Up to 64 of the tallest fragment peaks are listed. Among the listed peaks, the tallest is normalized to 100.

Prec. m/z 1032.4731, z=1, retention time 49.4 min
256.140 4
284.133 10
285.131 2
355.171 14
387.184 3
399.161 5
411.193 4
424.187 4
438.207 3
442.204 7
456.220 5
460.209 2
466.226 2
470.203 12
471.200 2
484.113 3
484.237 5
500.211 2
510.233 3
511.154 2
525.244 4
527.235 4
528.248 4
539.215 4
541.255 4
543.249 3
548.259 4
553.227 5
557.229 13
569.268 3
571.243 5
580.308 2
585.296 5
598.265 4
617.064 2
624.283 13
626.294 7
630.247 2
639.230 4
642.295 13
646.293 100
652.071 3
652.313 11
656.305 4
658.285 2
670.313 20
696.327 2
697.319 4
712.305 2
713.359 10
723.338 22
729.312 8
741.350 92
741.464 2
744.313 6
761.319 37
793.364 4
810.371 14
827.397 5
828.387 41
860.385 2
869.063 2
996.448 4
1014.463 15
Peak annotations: 646.293 y5+, 761.319 y6+, 860.385 y7+, 387.184 b4+, 484.237 b5+, 670.313 b6+, 741.350 b7+, 828.387 b8+, 466.226 b5-H2O+, 723.338 b7-H2O+, 810.371 b8-H2O+, 713.359 a7+, 1014.463 parent-H2O+, 256.140 int PW-CO, 284.133 int PW, 355.171 int PWA, 399.161 int DPW, 442.204 int PWAS, 470.203 int DPWA, 285.131 int PW M+1, 471.200 int DPWA M+1
Top hit: TAVDPWASW [0.99]
Monoisotopic mass: 1031.4712 Da
Matched intensity: 69%
Protein match: Zinc finger protein 606 (ZNF606, Q8WXB4)
Taxon: Homo sapiens
Precursor neutral mass: 1031.466 Da

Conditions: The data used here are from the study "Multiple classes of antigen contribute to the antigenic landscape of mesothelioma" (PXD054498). Species sampled: Homo sapiens. Conditions of this sample: material: pleural effusion cells; clinical group: epithelioid malignant pleural mesothelioma; extract: HLA class I peptides (W6/32 immunoprecipitation). No digest: the peptides were measured without adding a protease. The instrument used was Bruker Daltonics timsTOF series.